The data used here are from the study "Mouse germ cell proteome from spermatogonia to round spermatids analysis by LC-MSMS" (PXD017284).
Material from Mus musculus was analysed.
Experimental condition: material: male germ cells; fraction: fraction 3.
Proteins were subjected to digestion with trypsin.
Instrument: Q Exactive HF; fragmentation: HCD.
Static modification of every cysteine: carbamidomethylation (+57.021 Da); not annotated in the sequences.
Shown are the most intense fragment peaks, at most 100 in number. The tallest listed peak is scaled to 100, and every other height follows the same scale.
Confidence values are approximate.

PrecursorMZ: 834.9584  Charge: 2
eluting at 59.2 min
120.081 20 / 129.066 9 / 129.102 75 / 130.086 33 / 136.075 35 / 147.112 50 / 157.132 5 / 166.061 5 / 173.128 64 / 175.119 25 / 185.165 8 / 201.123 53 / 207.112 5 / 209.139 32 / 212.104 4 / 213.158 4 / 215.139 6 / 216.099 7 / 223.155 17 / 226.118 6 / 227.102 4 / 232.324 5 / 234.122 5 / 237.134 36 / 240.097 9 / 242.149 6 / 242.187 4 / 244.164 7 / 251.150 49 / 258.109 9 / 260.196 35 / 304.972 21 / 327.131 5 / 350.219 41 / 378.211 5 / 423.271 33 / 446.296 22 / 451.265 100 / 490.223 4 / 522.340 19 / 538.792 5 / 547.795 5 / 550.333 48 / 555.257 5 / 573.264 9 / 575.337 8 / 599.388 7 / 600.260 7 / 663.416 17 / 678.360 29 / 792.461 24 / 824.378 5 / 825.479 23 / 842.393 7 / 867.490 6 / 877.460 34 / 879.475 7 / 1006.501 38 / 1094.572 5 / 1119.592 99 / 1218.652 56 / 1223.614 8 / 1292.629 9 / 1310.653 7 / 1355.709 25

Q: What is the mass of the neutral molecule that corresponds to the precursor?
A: Subtract 1.00728 from the m/z and multiply the result by 2: 1667.902 Da.

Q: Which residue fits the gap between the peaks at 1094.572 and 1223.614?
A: The step is 129.042; glutamate (E) has residue mass 129.043 and matches it.

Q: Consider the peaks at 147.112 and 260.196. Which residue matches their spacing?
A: Taking the difference yields 113.084, in agreement with leucine or isoleucine (L/I), residue mass 113.084.

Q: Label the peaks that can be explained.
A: y1 147.112; y2 260.196; y4 446.296; y5 575.337; y8 877.460; y9 1006.501; y10 1119.592; y11 1218.652; y12 1355.709; y12²⁺ 678.360; b2 201.123; b4 451.265; b5 550.333; b6 663.416; b7 792.461; b10 1094.572; b10²⁺ 547.795; b11 1223.614; b12 1310.653; y1-H2O 129.102; y1-NH3 130.086; y2-H2O 242.187; b10-H2O²⁺ 538.792; a2 173.128; a4 423.271; a5 522.340; int. VL-CO 185.165; int. HV-CO 209.139; int. VL 213.158; int. SQ 216.099; int. LH-CO 223.155; int. HV 237.134; int. QE-H2O 240.097; int. LH 251.150; int. QE 258.109; int. VLH 350.219

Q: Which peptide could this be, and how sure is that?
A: TVLHVLESSQESVLK (prob. 99%)

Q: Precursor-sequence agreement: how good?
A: The calculated m/z comes out at 834.9620, for an error of -4.3 ppm.